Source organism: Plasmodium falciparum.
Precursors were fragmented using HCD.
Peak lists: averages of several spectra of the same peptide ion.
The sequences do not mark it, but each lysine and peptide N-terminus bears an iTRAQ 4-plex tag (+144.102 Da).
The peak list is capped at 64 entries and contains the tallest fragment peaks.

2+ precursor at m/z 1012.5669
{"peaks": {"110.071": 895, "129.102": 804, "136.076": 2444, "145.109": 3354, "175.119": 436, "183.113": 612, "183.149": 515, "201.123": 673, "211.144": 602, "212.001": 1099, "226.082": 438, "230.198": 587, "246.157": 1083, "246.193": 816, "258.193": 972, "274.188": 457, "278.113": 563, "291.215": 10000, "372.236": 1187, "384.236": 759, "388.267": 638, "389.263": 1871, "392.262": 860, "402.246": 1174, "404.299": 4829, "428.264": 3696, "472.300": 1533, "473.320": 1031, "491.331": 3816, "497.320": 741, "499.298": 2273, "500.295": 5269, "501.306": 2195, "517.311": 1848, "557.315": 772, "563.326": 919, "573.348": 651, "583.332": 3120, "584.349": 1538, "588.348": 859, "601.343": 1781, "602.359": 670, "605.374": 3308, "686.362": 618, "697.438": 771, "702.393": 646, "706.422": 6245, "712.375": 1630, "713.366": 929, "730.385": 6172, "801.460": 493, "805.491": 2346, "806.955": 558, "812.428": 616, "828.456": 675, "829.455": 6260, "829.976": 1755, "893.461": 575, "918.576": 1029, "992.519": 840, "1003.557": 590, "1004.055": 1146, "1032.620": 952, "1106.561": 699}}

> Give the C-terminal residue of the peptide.
Lysine (K).

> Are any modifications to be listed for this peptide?
No, nothing to report.

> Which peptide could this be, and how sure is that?
INQTEVYNLVTNSLK
Assignment confidence: 0.99

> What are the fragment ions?
y1 = 291.22, b6 = 829.46, y5 = 706.42, b5 = 730.39, b3 = 500.30, y2 = 404.30, y3 = 491.33, intact tag = 145.11, y4 = 605.37, b4-H2O = 583.33, immonium Y = 136.08, y6 = 805.49, b3 13C = 501.31, b4 = 601.34, a3 = 472.30, b2 = 372.24, p-NH3(2+) = 1004.06, y3-H2O = 473.32, y7 = 918.58, b1 = 258.19, y8 = 1032.62, b5-NH3 = 713.37, y4-NH3 = 588.35, b7 = 992.52, b8 = 1106.56, int(VT) = 201.12, a4 = 573.35, a5 = 702.39, b6-NH3 = 812.43, int(VT-H2O) = 183.11, p-H2O(2+) = 1003.56, a1 = 230.20, int(YN) = 278.11, a6 = 801.46, y1-NH3 = 274.19

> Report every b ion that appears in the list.
b1, b2, b3, b4, b5, b6, b7 and b8.

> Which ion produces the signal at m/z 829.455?
Assignment for m/z 829.455: b6, i.e. the first 6 residues (INQTEV), charge 1+.